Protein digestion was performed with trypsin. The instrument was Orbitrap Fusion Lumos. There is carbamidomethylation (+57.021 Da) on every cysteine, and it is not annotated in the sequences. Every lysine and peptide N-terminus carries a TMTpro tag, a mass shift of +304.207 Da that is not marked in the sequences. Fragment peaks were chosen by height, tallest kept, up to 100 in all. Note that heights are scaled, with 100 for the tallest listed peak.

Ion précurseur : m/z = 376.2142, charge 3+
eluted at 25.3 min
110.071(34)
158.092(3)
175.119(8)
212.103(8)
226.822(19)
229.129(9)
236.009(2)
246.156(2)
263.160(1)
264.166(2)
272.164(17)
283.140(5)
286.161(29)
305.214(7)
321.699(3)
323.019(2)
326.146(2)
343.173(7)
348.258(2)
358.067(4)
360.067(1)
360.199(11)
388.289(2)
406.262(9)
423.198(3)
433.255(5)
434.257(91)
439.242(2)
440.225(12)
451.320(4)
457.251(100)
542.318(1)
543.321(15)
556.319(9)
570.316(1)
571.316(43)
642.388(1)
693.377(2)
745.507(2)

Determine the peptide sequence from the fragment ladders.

Precursor record: m/z 376.2142 | charge 3+ | neutral mass 1125.621 Da.

y series, read from the C-terminus, starting from water plus a proton (19.018):
y1 175.119: +156.101 = R
y2 246.156: +71.037 = A
y3 360.199: +114.043 = N
y4 457.251: +97.052 = P
y5 556.319: +99.068 = V
y6 693.377: +137.058 = H
Delta (MH+ - last y): 433.25 = E with the terminal +304.21

b series from the N-terminal end, starting value H+ (1.007):
b1 434.257: +433.250 = E with the terminal +304.21
b2 571.316: +137.059 = H

Assigned peptide EHVPNAR, theoretical mass 1125.622 Da.

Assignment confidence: confident
Peaks accounted for: 457.25: y4+, 434.26: b1+, 571.32: b2+, 110.07: imm(H), 286.16: b2++, 543.32: a2+, 440.23: y4-NH3+, 360.20: y3+, 229.13: y4++, 556.32: y5+, 406.26: a1+, 212.10: int. PN, 175.12: y1+, 305.21: intact tag, 343.17: y3-NH3+, 283.14: int. PNA, 158.09: y1-NH3+, 246.16: y2+, 693.38: y6+, 439.24: y4-H2O+, 642.39: a3+